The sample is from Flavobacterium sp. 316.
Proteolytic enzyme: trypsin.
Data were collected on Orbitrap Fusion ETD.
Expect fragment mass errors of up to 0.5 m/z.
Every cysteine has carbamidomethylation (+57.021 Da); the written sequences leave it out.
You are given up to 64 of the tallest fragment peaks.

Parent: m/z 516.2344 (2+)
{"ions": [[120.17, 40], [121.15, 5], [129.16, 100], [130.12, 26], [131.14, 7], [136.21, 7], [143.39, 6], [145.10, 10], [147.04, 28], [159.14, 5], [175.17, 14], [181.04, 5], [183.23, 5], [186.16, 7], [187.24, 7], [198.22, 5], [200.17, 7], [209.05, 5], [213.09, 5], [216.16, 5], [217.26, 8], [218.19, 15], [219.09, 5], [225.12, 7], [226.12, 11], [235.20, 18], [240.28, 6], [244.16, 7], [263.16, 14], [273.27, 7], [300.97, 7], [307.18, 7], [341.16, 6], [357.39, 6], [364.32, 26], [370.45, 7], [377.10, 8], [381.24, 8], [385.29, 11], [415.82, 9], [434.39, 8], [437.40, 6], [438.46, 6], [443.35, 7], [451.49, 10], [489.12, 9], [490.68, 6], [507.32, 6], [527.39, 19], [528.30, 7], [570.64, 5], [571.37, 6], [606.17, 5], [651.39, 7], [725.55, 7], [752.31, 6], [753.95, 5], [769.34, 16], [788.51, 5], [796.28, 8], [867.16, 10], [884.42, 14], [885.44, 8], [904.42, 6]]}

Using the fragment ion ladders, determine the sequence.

The 2+ precursor ion, m/z 516.2344, has neutral mass 1030.454 Da.

The y series is read from the C-terminus and starts from water plus a proton (19.018):
y1 147.04: +128.02 = K/Q
y2 307.18: +160.14 = C(+57.02)
y3 364.32: +57.14 = G
y4 527.39: +163.07 = Y
y6 769.34: +241.95 = a gap (could be E + L/I, or K/Q + N, in either order)
y7 884.42: +115.08 = D
Intact peptide (MH+) less the final y ion: 147.04 = F

From the N-terminus, the b series, with one proton (1.007) as its origin:
b2 263.16: +262.15 = a gap (could be D + F, or D + M(+15.99), or M + M, or V + Y, in either order)
b3 377.10: +113.94 = N
b(n) 725.55: +348.45 = an unread stretch
From the final b ion to the full peptide (MH+, water subtracted): 287.90 = a gap (could be C(+57.02) + K/Q, in either order)

The complement of y 527.39 lies 127.98 from b 377.10: K/Q

Assigned peptide FDNKYGCK, theoretical mass 1030.454 Da. Caveat: nothing in these steps tells K from Q.

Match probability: 99%
Annotated peaks: 129.16 = y1-H2O | 136.21 = imm(Y) | 147.04 = y1 | 235.20 = a2 | 263.16 = b2 | 307.18 = y2 | 364.32 = y3 | 377.10 = b3 | 385.29 = y6²⁺ | 527.39 = y4 | 528.30 = y4 13C | 651.39 = b5-NH3 | 725.55 = b6 | 752.31 = y6-NH3 | 769.34 = y6 | 884.42 = y7